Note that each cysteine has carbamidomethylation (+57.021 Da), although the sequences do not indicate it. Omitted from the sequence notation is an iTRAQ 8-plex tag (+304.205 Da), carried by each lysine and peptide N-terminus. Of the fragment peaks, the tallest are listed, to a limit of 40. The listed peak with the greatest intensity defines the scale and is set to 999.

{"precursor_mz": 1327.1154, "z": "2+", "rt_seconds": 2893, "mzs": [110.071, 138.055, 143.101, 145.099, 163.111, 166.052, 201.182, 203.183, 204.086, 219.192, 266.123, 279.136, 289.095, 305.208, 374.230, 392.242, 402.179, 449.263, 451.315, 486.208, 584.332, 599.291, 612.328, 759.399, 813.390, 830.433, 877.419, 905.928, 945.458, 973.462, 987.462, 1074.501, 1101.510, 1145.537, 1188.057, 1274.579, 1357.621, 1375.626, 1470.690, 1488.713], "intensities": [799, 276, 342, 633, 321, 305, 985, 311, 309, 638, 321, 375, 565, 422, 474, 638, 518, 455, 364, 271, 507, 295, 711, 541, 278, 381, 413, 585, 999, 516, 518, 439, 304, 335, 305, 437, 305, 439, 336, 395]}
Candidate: SGYFADEAETIHQGYICQLM[Oxidation]
Certainty: near certain
Also possible: nothing close
Chemical formula: C109[13C]7H173N28[15N]O38S2 | Bond coverage: 17 of 19 | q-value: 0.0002 | Source protein: C-type lectin domain-containing protein (C7M84_018752, A0A423SGI0) | Residues: 829-848 | Protein's organism: Penaeus vannamei | Neutral mass: 2652.216 Da
Peaks accounted for:
| m/z | ion |
|---|---|
| 166.05 | y1 |
| 279.14 | y2 |
| 392.24 | b1 |
| 449.26 | b2 |
| 612.33 | b3 |
| 759.40 | b4 |
| 830.43 | b5 |
| 945.46 | b6 |
| 1074.50 | b7 |
| 1145.54 | b8 |
| 1274.58 | b9 |
| 1375.63 | b10 |
| 1488.71 | b11 |
| 813.39 | b12^2+ |
| 877.42 | b13^2+ |
| 905.93 | b14^2+ |
| 987.46 | b15^2+ |
| 1101.51 | y9-CH4SO |
| 1357.62 | b10-H2O |
| 1470.69 | b11-H2O |
| 584.33 | a3 |
| 266.12 | int(HQ) |
| 289.10 | int(CQ) |
| 402.18 | int(ICQ) |
| 486.21 | int(HQGY) |
| 110.07 | imm(H) |

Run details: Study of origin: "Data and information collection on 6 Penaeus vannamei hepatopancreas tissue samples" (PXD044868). Origin (species): Penaeus vannamei. The proteins underwent trypsin digestion. The instrument in this experiment was Q Exactive HF.